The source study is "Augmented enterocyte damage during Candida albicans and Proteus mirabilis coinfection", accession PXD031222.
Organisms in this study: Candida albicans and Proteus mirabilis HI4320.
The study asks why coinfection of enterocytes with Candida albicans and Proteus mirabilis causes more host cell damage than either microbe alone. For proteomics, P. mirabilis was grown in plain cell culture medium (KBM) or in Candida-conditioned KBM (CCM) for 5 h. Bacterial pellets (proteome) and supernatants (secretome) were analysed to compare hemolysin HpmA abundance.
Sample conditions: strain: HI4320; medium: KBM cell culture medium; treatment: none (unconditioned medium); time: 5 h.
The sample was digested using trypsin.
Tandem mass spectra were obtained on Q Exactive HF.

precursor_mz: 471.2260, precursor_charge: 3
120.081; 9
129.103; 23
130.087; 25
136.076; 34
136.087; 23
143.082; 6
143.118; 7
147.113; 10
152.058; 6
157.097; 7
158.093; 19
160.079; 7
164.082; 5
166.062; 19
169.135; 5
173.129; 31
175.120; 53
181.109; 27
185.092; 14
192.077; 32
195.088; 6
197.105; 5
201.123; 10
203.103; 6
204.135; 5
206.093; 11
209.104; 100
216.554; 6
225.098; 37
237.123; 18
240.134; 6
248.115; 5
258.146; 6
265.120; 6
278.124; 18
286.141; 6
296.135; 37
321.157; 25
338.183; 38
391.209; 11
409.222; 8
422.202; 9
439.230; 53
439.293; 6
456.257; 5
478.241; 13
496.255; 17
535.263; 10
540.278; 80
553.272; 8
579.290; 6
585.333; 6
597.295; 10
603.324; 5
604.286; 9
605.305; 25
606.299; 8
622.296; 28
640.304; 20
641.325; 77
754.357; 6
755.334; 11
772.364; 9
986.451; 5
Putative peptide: AHSLSGSMTTTYR, high, 99%
Explained intensity: 73%
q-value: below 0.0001
Source protein: Exported protein (PMI1017, B4ETI9)
Residues: 435-447
Observed mass: 1410.656 Da
Fragment ions:
- 136.076: imm Y
- 158.093: y1-NH3+
- 173.129: internal-SL-CO
- 175.120: y1+
- 181.109: a2+
- 185.092: internal-TT-H2O
- 197.105: internal-HS-CO
- 201.123: internal-SL
- 203.103: internal-TT
- 209.104: b2+
- 225.098: internal-HS
- 237.123: internal-TY-CO
- 240.134: internal-LSG-H2O
- 258.146: internal-LSG
- 265.120: internal-TY
- 278.124: b3-H2O+
- 296.135: b3+
- 321.157: y2-NH3+
- 338.183: y2+
- 391.209: b4-H2O+
- 409.222: b4+
- 422.202: y3-NH3+
- 439.230: y3+
- 478.241: b5-H2O+
- 496.255: b5+
- 535.263: b6-H2O+
- 540.278: y4+
- 553.272: b6+
- 622.296: b7-H2O+
- 640.304: b7+
- 641.325: y5+
- 754.357: y6-H2O+
- 755.334: y6-NH3+
- 772.364: y6+